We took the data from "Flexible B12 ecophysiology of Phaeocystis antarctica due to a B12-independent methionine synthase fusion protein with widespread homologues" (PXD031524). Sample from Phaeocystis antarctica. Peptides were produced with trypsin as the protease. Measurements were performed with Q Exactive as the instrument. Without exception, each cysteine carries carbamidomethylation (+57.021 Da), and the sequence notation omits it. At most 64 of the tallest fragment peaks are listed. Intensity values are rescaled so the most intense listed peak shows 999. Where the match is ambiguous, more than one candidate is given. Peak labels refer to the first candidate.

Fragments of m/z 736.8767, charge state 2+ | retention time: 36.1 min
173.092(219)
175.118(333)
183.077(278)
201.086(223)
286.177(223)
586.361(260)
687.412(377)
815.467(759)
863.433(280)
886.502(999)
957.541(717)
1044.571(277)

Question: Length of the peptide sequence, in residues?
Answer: Residues: 14.

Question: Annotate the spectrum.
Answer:
| m/z | ion |
|---|---|
| 175.118 | y1 +R |
| 586.361 | y5 |
| 687.412 | y6 +T |
| 815.467 | y7 +Q |
| 886.502 | y8 +A |
| 957.541 | y9 +A |
| 1044.571 | y10 +S |
| 201.086 | b2 +EA |
| 183.077 | b2-18 |
| 173.092 | a2 |
| 286.177 | int. TAL |

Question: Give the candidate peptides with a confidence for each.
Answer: {"EANNSAAQTALLNR": 0.99}

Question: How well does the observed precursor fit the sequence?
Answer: The calculated m/z is 736.8762, so the error is +0.6 ppm.

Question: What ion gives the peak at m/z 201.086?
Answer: The signal at m/z 201.086 corresponds to b2, namely the first 2 residues (EA), charge 1+.

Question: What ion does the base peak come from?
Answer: At m/z 886.502: y8, corresponding to the last 8 residues (AQTALLNR), charge 1+.